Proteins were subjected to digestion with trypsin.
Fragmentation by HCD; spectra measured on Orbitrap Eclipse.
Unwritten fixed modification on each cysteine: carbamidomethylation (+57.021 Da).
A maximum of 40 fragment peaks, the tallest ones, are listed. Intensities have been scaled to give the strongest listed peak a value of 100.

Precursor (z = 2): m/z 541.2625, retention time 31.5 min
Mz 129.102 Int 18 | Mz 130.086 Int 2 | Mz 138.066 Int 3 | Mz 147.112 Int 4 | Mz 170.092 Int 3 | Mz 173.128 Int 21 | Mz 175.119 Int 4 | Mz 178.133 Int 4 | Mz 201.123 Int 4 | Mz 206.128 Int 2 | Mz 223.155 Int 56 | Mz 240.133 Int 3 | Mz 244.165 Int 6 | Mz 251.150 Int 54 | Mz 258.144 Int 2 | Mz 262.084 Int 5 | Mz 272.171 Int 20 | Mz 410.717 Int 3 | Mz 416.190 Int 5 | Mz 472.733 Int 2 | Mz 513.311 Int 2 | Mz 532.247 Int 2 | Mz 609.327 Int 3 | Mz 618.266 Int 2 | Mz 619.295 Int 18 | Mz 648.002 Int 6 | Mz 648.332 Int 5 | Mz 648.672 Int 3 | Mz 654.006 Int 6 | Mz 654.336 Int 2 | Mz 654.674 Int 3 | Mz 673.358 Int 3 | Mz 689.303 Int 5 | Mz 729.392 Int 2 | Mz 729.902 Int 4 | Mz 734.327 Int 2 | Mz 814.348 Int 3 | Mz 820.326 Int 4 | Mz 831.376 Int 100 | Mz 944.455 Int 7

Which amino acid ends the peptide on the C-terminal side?
R = arginine.

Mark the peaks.
175.119: y1 +R, 619.295: y5, 734.327: y6 +D, 831.376: y7 +P, 416.190: y7 2+, 944.455: y8 +L, 472.733: y8 2+, 251.150: b2 +HL, 814.348: y7-NH3, 223.155: a2

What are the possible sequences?
HLPDGNICR
ID confidence: secure

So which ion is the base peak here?
m/z 831.376 is y7: the last 7 residues (PDGNICR), charge 1+.